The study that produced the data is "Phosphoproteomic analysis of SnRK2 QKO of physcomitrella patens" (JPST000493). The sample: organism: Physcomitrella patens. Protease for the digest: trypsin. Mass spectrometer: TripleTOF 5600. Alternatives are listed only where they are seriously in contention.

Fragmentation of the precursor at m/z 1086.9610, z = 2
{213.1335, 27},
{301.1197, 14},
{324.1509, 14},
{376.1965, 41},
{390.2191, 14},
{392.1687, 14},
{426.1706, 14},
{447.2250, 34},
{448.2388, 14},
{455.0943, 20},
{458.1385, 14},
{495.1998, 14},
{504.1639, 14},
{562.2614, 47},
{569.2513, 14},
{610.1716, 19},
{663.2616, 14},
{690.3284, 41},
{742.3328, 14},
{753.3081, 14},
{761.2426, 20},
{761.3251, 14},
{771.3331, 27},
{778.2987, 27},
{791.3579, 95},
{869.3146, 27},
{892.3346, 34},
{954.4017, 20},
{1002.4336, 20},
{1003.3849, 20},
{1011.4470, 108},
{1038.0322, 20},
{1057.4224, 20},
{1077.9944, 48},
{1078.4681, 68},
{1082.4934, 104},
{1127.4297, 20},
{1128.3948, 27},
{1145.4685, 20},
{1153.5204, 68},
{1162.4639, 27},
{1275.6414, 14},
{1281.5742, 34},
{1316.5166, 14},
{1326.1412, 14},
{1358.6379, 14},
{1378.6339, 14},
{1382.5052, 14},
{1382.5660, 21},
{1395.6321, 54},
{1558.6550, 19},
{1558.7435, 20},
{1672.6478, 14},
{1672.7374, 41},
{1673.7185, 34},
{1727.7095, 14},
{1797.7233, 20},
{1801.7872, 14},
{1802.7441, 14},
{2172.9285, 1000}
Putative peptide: DNAAENYNQAAGYTQDASNR
ID confidence: 99%
Other contenders: nothing close
Chemical formula: C87H129N29O37
Calculated monoisotopic mass: 2171.9104 Da
Precursor error: -1.4 ppm
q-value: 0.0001
Order not shown by the fragments: D1-A3, N6-Y7, G12-Y13, S18-R20
Fragment annotation: 301.1197 = b3+ | 376.1965 = y3+ | 447.2250 = y4+ | 562.2614 = y5+ | 690.3284 = y6+ | 771.3331 = y14-NH3++ | 778.2987 = b7+ | 791.3579 = y7+ | 892.3346 = b8+ | 1003.3849 = b9-NH3+ | 1011.4470 = y9+ | 1078.4681 = p-NH3++ | 1082.4934 = y10+ | 1145.4685 = b11-NH3+ | 1153.5204 = y11+ | 1162.4639 = b11+ | 1281.5742 = y12+ | 1382.5660 = b13+ | 1395.6321 = y13+ | 1672.7374 = y15+ | 1797.7233 = b17+ | 1801.7872 = y16+ | 2172.9285 = p+